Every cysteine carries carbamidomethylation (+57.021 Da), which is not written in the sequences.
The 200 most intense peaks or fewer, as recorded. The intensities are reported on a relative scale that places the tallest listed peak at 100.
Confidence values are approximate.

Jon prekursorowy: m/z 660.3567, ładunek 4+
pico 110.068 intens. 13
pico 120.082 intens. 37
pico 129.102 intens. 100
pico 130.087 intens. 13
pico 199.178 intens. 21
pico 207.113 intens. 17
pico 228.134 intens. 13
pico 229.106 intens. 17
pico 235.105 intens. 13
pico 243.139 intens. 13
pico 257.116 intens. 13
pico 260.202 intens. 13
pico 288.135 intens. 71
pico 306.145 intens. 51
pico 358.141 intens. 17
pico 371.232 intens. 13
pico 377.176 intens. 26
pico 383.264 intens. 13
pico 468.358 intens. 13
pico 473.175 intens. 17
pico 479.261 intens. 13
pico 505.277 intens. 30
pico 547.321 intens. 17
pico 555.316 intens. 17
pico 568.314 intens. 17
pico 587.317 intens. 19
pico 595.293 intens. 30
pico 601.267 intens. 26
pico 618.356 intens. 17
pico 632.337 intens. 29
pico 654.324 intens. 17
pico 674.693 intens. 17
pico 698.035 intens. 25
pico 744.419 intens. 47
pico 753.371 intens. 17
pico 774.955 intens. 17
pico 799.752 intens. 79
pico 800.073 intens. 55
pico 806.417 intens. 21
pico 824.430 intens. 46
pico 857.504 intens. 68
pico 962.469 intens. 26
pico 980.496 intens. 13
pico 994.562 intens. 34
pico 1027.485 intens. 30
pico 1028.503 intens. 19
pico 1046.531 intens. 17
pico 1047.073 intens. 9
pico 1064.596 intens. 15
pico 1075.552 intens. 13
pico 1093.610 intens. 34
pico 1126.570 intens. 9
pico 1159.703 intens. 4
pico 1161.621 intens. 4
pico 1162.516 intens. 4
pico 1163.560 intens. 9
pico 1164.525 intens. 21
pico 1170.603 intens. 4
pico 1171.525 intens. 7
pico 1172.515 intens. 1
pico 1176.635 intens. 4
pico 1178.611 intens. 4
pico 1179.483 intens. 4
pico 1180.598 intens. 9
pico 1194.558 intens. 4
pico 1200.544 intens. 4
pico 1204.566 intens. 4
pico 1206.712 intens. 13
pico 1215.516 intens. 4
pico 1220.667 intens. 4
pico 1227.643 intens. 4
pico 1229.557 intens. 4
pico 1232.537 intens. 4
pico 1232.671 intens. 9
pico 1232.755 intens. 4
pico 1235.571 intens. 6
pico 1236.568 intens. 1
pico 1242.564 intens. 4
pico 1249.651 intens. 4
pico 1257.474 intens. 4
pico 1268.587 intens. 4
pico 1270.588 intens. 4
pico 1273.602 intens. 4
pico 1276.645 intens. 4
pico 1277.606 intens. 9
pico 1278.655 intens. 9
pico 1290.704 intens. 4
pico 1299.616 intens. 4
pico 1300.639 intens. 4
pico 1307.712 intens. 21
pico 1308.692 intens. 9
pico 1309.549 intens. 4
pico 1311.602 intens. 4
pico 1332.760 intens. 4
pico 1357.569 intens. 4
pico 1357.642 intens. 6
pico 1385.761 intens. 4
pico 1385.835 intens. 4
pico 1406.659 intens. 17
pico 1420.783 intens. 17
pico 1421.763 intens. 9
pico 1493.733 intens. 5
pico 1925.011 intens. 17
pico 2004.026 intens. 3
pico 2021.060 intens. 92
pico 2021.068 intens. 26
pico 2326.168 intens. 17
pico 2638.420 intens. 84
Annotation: 129.102: y(1)-H2O; 2021.060: y(17); 799.752: y(21)^3; 288.135: int(ASF-H2O); 857.504: y(7); 306.145: int(ASF); 744.419: y(6); 120.082: imm. F; 994.562: y(8); 632.337: b(17)^3; 698.035: y(18)^3; 1307.712: y(11); 1420.783: y(12); 358.141: int(PME); 547.321: b(5); 555.316: y(14)^3; 618.356: b(6); 774.955: y(13)^2; 1046.531: y(18)^2; 2326.168: y(20); 110.068: imm. H; 130.087: y(1)-NH3; 371.232: y(3)-NH3; 479.261: int(HIEV); 1176.635: y(10)-NH3; 1290.704: y(11)-NH3; 2004.026: y(17)-NH3
Best hit: LKASFAPMEDKLNQAHIEVQQLK
Confidence: near certain, 99%
Modified residues: none | Chemical formula: C117H192N32O35S | Calculated mass: 2637.3949 Da | Share of listed intensity explained: 45% | Cleavages seen: 11 of 22 | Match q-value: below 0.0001

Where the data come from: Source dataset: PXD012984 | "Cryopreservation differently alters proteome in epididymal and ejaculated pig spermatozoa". Sample from Sus scrofa domesticus. Recorded for this sample: material: spermatozoa. Digestion protease: trypsin. The instrument was TripleTOF 5600.